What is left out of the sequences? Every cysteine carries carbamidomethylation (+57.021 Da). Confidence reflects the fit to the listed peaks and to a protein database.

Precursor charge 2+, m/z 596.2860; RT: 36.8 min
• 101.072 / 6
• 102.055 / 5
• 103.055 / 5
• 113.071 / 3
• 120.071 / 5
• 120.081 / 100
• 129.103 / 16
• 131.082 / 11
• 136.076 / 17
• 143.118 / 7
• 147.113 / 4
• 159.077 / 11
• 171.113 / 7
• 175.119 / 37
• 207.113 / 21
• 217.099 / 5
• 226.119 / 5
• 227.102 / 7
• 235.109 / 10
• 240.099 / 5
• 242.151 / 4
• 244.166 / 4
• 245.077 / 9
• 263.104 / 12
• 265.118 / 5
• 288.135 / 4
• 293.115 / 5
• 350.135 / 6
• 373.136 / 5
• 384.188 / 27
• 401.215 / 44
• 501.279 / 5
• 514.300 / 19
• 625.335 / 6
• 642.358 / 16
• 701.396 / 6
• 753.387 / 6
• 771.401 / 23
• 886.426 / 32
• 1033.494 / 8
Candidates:
  ASFDEQLPER (confident)
Calculated monoisotopic mass: 1190.5568 Da | Matched intensity: 81% | Source protein: Phosphoribosylformylglycinamidine synthase (Pfas, P35421) | Position in protein: 162-171 | Taxon: Drosophila melanogaster | Observed mass: 1190.557 Da
Fragment assignments:
120.081  immonium F
401.215  y3
175.119  y1
886.426  y7
384.188  y3-NH3
771.401  y6
207.113  int(SF-CO)
514.300  y4
642.358  y5
263.104  int(FD)
131.082  a2
159.077  b2
235.109  int(SF)
245.077  int(DE)
1033.494  y8
227.102  int(PE)
753.387  y6-H2O
101.072  immonium Q
350.135  int(SFD)
625.335  y5-NH3
373.136  int(DEQ)
102.055  immonium E
217.099  int(SF-H2O)
242.151  int(QL)
288.135  b3-H2O

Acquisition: The sample material stems from Drosophila melanogaster. The study asks how Drosophila Neuroligin 2 (DNlg2) controls F-actin assembly at the neuromuscular junction. Mass spectrometry was used to find DNlg2-interacting proteins. One experiment used GFP-Trap pull-down of EGFP-tagged DNlg2 against a GFP-only control. The other used GST pull-downs of the extracellular and intracellular DNlg2 fragments incubated with adult fly head lysate. Conditions of this sample: extract: affinity pull-down. Digestion enzyme: trypsin. The instrument in this experiment was Q Exactive; ions were fragmented by HCD.